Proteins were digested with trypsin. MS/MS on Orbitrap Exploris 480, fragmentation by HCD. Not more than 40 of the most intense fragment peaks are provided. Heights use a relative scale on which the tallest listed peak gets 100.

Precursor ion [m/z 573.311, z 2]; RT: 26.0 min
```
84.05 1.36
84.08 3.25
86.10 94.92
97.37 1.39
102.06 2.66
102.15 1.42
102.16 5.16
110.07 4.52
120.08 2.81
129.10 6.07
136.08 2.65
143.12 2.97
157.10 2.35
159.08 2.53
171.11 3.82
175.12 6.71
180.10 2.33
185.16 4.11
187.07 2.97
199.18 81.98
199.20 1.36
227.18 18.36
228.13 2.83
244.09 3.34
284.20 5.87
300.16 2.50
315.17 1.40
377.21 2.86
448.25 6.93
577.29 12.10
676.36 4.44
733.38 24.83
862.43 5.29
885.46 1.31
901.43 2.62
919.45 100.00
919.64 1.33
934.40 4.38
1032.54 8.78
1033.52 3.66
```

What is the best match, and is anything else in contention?
* IIGEGVEATTR - 99%

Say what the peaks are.
175.12: y1, 377.21: y3, 448.25: y4, 577.29: y5, 676.36: y6, 733.38: y7, 862.43: y8, 919.45: y9, 1032.54: y10, 227.18: b2, 284.20: b3, 901.43: y9-H2O, 199.18: a2, 129.10: internal GV-CO, 143.12: internal IG-CO, 157.10: internal GV, 159.08: internal GE-CO, 171.11: internal IG, 187.07: internal GE, 244.09: internal GEG, 300.16: internal IGE, 84.05: Imm-E-H2O, 86.10: Imm-L/I, 102.06: Imm-E

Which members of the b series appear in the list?
b2 and b3.

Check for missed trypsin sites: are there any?
Missed cleavages: none.

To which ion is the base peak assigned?
m/z 919.45 is identified as y9, representing the last 9 residues (GEGVEATTR), charge 1+.

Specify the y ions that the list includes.
y1, y3, y4, y5, y6, y7, y8, y9 and y10.